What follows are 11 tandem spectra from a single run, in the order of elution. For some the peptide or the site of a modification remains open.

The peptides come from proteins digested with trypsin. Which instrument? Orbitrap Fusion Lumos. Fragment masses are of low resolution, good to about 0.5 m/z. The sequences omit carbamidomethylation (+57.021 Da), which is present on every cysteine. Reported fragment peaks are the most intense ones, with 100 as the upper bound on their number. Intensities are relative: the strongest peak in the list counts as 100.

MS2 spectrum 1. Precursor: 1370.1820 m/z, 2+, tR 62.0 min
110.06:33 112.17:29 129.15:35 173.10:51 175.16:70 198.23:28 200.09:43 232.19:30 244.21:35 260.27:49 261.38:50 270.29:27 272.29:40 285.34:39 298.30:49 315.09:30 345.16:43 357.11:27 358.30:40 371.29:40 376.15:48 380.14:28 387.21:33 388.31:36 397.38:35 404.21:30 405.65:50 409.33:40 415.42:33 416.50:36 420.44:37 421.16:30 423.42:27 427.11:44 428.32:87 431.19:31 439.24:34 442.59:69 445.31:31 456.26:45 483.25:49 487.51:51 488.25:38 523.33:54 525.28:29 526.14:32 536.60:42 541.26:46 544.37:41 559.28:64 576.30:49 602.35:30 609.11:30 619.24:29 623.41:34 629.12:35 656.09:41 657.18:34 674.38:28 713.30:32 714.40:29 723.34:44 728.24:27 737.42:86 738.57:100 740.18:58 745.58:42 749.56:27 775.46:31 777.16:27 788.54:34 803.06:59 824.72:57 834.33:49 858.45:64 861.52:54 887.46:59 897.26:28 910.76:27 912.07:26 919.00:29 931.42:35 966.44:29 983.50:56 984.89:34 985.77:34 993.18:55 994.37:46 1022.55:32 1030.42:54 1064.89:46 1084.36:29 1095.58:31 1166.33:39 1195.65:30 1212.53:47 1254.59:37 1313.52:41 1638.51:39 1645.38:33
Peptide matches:
1. KDEDYPQM[Oxidation]AERFQTANGIGLIIGR at M+1 (highly likely)
Modified residues: oxidation on M8
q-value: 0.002
Peak identities:
175.16,y1
232.19,y2
244.21,b2
345.16,y3 or a3
488.25,b4
749.56,y14-H2O++
858.45,y16++ or b7-H2O
966.44,y10-NH3
983.50,y10
1084.36,y11 or b19++
1195.65,y12-NH3 or a10
1212.53,y12

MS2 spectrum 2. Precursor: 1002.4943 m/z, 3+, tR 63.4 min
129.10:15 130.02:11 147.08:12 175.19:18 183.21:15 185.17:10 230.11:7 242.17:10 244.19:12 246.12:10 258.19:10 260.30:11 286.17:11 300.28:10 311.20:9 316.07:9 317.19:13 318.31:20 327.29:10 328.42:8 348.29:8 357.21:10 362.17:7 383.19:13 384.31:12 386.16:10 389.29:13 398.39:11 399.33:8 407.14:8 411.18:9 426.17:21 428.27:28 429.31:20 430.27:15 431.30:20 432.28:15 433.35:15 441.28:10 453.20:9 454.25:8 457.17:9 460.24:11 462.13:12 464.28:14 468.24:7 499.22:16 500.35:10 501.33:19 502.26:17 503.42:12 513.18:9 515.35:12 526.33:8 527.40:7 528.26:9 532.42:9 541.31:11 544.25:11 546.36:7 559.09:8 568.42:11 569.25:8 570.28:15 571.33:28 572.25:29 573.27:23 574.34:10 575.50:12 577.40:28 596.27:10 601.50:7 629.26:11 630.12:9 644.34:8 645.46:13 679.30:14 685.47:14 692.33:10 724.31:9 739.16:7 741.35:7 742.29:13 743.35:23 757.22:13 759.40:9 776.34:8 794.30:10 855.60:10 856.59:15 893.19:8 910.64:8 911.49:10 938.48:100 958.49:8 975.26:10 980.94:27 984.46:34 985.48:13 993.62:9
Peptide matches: no reliable match

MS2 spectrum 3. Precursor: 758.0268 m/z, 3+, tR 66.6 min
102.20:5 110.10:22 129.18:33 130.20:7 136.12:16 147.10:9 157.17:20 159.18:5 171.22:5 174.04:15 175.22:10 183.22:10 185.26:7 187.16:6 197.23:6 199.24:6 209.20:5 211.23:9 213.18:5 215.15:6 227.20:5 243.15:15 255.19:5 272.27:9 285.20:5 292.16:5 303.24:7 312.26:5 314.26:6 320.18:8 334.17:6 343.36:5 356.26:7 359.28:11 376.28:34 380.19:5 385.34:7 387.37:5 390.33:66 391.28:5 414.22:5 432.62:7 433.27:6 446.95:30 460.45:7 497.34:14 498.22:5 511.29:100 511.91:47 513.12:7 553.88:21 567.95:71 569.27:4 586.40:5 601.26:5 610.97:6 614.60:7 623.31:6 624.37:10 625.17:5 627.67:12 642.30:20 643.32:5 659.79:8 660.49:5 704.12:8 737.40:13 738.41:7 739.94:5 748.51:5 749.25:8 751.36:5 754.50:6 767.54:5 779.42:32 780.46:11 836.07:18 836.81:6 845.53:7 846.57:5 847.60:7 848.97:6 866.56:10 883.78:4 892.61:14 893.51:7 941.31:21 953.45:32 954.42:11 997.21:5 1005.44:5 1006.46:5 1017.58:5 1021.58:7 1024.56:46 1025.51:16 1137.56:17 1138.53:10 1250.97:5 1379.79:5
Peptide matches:
1. VGLEAMATM[Oxidation]TIDELSGGQ[Deamidated]FQR at M+1 (less likely)
Peak identities:
129.18,a2
157.17,b2
285.20,y2-H2O
303.24,y2
511.29,b10++
567.95,b11++
569.27,y10++
601.26,b6
737.40,b14-H2O++
836.07,y15++
1005.44,y9-NH3
1021.58,b10
1137.56,y10
1138.53,y10 M+1

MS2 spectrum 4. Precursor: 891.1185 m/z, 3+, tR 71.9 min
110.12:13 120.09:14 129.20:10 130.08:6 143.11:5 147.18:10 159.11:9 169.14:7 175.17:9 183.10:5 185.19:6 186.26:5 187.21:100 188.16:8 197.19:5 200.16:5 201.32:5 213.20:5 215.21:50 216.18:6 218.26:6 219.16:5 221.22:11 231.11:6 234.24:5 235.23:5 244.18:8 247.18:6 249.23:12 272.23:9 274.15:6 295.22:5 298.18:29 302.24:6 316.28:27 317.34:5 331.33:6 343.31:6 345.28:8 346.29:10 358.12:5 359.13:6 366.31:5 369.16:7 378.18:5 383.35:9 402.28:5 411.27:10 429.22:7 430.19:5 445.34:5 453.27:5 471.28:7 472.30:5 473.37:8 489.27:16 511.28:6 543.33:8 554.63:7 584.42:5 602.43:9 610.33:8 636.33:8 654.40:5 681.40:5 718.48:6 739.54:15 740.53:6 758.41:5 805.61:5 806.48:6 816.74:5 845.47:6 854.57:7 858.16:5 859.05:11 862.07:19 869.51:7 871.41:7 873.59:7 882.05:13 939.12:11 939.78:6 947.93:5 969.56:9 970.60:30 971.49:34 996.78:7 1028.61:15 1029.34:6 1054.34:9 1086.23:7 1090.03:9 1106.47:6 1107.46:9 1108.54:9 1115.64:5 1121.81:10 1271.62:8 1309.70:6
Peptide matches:
1. TLTIADNGVGM[Dioxidation]NRDDVIDHLGTIAK (more likely than not)
Peak identities:
110.12,Imm-H
129.20,y1-H2O
147.18,y1
187.21,a2
197.19,b2-H2O
200.16,y2-H2O
215.21,b2
218.26,y2
298.18,b3-H2O
316.28,b3
331.33,y3
411.27,b4-H2O
489.27,y5
584.42,y6-H2O
602.43,y6
610.33,b12++
739.54,y7
740.53,y7 M+1
854.57,y8
971.49,y18++

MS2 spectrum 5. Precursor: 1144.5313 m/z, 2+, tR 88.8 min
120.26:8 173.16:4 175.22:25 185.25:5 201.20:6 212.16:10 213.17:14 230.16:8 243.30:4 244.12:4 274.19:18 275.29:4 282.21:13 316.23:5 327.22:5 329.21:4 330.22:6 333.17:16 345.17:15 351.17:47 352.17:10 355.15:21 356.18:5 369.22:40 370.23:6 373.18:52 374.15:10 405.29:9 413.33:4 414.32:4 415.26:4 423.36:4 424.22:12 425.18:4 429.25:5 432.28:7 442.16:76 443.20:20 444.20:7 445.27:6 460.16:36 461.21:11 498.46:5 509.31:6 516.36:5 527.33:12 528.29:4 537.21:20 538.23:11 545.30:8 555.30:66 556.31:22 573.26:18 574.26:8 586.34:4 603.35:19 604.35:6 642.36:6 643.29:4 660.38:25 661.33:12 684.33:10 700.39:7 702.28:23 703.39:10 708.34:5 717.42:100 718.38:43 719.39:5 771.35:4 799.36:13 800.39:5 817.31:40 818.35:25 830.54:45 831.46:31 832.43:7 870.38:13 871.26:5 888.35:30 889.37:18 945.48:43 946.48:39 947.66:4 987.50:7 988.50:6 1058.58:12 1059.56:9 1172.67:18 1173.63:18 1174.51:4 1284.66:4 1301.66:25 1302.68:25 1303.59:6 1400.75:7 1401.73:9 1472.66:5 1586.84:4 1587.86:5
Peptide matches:
1. [Delta:H(2)C(2)]-EGCSLEDAVENIDIGGPTMVR (highly likely)
Modified residues: an acetaldehyde adduct on the N-terminus
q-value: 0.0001
Peak identities:
175.22,y1
185.25,a2
213.17,b2
274.19,y2
345.17,a3
355.15,b3-H2O
356.18,b3-H2O M+1
373.18,b3
374.15,b3 M+1
405.29,y3
432.28,a4
442.16,b4-H2O
443.20,b4-H2O M+1
460.16,b4
461.21,b4 M+1
545.30,a5
555.30,b5-H2O
556.31,b5-H2O M+1
573.26,b5
574.26,b5 M+1
586.34,y5-NH3
603.35,y5
604.35,y5 M+1
660.38,y6
661.33,y6 M+1
684.33,b6-H2O
700.39,y7-NH3
702.28,b6
703.39,b6 M+1
717.42,y7
718.38,y7 M+1
799.36,b7-H2O
800.39,b7-H2O M+1
817.31,b7
818.35,b7 M+1
830.54,y8
831.46,y8 M+1
870.38,b8-H2O
871.26,b8-H2O M+1
888.35,b8
889.37,b8 M+1
945.48,y9
987.50,b9
988.50,b9 M+1
1058.58,y10
1059.56,y10 M+1
1172.67,y11
1284.66,y12-NH3
1301.66,y12
1302.68,y12 M+1
1400.75,y13
1586.84,y15

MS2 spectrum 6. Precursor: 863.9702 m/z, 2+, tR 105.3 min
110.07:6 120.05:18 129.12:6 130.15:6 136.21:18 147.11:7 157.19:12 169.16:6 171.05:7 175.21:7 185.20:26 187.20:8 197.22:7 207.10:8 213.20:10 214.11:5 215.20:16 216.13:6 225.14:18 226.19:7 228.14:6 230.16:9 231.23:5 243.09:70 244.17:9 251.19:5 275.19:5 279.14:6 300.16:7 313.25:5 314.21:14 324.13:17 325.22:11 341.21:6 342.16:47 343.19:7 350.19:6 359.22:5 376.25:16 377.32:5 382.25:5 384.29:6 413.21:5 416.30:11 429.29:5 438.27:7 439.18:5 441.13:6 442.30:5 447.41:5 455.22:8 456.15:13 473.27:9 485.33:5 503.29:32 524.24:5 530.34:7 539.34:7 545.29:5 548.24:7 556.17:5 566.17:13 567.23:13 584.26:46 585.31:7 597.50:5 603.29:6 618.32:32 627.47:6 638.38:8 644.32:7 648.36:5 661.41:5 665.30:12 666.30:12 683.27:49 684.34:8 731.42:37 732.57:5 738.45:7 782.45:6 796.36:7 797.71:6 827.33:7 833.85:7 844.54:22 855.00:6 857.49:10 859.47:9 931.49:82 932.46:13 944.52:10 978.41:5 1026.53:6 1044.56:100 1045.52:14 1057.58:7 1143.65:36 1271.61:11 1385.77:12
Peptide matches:
1. [Acetyl]-EAVNQVISLLDSGALR (about even)
Peak identities:
157.19,y1-H2O
175.21,y1
215.20,a2
225.14,b2-H2O
243.09,b2
314.21,a3
324.13,b3-H2O
341.21,y3-H2O
342.16,b3
359.22,y3
416.30,y4
438.27,b4-H2O
456.15,b4
485.33,y5-H2O
503.29,y5
556.17,a5
566.17,b5-H2O
567.23,b5-NH3
584.26,b5
585.31,b5 M+1
618.32,y6
665.30,b6-H2O
683.27,b6
684.34,b6 M+1
731.42,y7
732.57,y7 M+1
796.36,b7
844.54,y8
855.00,p-H2O++
931.49,y9
932.46,y9 M+1
1026.53,y10-H2O
1044.56,y10
1045.52,y10 M+1
1143.65,y11
1271.61,y12
1385.77,y13

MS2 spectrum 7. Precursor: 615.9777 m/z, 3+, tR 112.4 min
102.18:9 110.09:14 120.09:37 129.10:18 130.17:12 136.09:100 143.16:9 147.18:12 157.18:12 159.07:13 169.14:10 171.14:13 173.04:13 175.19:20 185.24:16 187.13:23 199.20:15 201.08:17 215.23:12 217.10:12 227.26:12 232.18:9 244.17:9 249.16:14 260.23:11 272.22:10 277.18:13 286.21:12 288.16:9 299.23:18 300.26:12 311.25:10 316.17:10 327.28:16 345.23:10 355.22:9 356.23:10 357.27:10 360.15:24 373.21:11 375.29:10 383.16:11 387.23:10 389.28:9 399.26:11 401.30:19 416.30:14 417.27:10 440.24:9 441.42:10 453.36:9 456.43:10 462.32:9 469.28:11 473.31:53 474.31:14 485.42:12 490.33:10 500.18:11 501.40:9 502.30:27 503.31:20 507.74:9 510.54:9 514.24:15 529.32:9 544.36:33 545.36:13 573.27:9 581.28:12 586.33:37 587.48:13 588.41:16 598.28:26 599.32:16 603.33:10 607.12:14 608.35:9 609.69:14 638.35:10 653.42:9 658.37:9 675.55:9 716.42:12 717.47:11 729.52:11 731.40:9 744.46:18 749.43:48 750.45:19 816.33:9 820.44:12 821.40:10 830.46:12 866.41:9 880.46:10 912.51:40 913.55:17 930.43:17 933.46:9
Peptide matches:
1. DTTTIIDGVGEEAAIQGR (highly likely)
Modified residues: none
Peak identities:
157.18,y1-H2O
175.19,y1
217.10,b2
232.18,y2
360.15,y3
473.31,y4
474.31,y4 M+1
514.24,b5-H2O
544.36,y5
545.36,y5 M+1
744.46,y7
930.43,y9

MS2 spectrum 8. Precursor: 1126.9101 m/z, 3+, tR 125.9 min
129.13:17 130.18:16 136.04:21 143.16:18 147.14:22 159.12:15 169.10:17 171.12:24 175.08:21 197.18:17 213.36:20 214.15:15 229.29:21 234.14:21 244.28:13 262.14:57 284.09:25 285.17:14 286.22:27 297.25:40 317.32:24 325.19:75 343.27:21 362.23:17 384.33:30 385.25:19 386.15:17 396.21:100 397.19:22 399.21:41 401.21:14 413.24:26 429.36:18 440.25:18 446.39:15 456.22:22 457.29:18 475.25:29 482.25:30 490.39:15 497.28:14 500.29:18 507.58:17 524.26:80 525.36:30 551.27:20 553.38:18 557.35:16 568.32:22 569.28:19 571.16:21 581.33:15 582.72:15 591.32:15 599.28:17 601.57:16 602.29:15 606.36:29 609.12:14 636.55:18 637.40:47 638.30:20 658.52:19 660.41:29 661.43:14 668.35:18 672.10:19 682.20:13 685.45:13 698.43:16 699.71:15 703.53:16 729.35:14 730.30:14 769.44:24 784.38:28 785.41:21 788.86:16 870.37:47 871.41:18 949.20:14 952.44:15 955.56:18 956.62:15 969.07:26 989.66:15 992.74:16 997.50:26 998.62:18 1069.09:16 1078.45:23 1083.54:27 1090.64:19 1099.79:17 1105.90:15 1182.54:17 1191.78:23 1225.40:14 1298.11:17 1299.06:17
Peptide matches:
1. AVVEGLEGTLNVPVSDTVNWTNNVTYMLQSK (about even)
2. AVVEGLEGSLNIPVSDAINWTNNITYMLQSK at M+2 (about even)
Another sequence also explains some of the peaks.
Peak identities, assuming the first:
136.04,Imm-Y
147.14,y1
159.12,Imm-W
171.12,b2
234.14,y2
362.23,y3
399.21,b4
456.22,b5
475.25,y4
551.27,b6-H2O
606.36,y5
698.43,b7
769.44,y6
870.37,y7
871.41,y7 M+1
952.44,y8-NH3 or b10-NH3
1083.54,y9 or b11
1182.54,b12

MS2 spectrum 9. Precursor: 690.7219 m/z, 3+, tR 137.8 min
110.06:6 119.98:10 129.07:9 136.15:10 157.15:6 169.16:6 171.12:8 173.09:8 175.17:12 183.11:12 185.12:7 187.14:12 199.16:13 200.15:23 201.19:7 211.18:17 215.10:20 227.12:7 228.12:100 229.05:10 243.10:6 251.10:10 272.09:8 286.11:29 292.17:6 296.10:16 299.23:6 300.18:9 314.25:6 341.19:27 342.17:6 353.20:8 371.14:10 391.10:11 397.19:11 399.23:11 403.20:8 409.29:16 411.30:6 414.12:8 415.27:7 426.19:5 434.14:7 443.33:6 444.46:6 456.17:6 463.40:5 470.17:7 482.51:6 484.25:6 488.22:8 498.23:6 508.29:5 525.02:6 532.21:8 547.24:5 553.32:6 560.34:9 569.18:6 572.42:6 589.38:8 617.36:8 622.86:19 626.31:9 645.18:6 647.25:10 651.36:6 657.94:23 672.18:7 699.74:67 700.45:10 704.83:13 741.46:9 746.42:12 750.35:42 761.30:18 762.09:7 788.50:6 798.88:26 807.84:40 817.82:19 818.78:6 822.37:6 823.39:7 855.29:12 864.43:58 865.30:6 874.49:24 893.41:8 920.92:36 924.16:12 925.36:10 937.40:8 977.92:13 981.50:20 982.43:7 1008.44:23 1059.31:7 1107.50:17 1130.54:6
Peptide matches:
1. IHLHILPPTHLPMPEAPR at M+1 (about even)
Peak identities:
110.06,Imm-H
157.15,y1-H2O
175.17,y1
251.10,b2
272.09,y2
399.23,y7++
569.18,y5
700.45,y6
864.43,b15++

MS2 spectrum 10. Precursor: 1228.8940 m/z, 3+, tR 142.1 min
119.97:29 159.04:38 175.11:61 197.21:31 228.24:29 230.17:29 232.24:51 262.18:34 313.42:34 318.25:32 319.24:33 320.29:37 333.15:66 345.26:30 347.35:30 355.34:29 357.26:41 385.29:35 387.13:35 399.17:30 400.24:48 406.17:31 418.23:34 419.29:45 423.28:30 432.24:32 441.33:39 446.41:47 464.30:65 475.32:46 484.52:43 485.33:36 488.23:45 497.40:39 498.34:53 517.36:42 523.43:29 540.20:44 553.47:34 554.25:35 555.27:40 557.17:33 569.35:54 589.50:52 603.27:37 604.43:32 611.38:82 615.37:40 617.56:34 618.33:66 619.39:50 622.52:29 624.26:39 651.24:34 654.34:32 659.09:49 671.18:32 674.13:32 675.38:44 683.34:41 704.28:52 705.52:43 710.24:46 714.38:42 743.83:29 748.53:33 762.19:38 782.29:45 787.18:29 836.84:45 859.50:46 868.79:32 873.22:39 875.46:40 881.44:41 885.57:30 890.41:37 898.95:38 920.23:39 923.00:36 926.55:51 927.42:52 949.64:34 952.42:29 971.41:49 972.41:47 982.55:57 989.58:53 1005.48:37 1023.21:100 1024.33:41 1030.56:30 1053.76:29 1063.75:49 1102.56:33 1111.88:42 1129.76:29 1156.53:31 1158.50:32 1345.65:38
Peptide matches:
1. NYGVAYDIGAWTDVLPEFGGDTWTQ[Deamidated]TDVFMTGR at M+1 (about even)
2. N[Deamidated]YGVAYDIGAWTDVLPEFGGDTWTQTDVFMTGR at M+1 (less likely)
Peak identities, assuming the first:
119.97,Imm-F
159.04,Imm-W
175.11,y1
232.24,y2
333.15,y3
464.30,y4
611.38,y5
868.79,b16++
926.55,y8
1063.75,b20++
1129.76,y20++
1156.53,y10

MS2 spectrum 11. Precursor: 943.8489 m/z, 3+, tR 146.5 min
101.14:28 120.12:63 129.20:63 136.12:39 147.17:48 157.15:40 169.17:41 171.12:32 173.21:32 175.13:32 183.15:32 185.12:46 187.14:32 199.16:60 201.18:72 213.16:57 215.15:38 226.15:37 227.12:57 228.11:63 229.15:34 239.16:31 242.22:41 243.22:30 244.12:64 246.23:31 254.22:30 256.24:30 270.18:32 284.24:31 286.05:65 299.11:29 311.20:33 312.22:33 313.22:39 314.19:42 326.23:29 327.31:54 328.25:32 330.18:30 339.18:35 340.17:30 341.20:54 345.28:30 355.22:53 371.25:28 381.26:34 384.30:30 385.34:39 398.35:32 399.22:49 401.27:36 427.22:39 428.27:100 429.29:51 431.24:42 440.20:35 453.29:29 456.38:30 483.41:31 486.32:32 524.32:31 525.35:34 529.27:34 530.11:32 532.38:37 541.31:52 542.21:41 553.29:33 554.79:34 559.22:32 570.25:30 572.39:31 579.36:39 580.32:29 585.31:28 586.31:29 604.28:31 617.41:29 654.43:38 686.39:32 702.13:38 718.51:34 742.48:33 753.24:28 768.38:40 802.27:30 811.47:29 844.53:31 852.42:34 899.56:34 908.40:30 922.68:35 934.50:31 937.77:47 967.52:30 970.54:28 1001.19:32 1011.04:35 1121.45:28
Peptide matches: unassigned